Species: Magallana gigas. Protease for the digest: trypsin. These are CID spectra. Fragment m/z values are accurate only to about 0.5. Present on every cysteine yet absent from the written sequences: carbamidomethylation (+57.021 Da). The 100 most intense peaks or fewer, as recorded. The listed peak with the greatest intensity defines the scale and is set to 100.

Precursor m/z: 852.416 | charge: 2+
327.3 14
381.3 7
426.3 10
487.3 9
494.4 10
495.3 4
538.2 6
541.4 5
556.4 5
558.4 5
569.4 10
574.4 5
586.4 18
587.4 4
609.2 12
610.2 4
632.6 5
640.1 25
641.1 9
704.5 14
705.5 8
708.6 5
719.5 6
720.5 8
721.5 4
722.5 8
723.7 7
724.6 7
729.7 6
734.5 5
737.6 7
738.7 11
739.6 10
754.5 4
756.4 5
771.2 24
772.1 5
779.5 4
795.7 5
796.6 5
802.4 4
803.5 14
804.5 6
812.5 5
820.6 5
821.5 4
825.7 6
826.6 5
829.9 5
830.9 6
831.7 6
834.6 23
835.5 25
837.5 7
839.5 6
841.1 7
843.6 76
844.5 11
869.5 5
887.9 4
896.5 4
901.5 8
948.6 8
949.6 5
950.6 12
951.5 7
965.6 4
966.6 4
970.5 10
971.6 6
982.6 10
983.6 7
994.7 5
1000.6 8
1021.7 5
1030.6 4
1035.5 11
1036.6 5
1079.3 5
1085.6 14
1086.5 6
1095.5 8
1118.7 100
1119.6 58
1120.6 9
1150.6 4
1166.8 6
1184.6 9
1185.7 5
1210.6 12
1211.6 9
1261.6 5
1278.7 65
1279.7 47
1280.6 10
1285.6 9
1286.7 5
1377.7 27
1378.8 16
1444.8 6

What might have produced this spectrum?
YPGTTVDDFVDIAYK
Match confidence: 0.99

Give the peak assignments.
381.3 → y3
494.4 → y4
609.2 → y5
970.5 → y8
1085.6 → y9
1184.6 → y10
1285.6 → y11
722.5 → y13++
771.2 → y14++
734.5 → b7
1095.5 → b10
1210.6 → b11
837.5 → y7-H2O
843.6 → parent-H2O++
495.3 → y4 M+1
610.2 → y5 M+1
971.6 → y8 M+1
1086.5 → y9 M+1
1185.7 → y10 M+1
1211.6 → b11 M+1
1286.7 → y11 M+1

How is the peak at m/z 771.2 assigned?
The signal at m/z 771.2 corresponds to y14++, namely the last 14 residues (PGTTVDDFVDIAYK), charge 2+.

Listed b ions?
b7, b10 and b11.